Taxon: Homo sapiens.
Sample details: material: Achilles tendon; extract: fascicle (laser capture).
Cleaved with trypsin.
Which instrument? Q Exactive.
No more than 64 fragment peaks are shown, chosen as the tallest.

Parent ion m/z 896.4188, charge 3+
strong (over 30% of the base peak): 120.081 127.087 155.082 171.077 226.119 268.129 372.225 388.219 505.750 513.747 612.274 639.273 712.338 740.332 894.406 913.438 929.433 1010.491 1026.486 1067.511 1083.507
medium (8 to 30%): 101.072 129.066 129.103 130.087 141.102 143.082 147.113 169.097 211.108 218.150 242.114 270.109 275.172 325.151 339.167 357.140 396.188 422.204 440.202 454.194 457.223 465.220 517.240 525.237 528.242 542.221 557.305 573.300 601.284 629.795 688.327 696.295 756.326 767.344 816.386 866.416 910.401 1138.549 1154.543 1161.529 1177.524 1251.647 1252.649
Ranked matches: unidentified
Precursor neutral mass: 2686.235 Da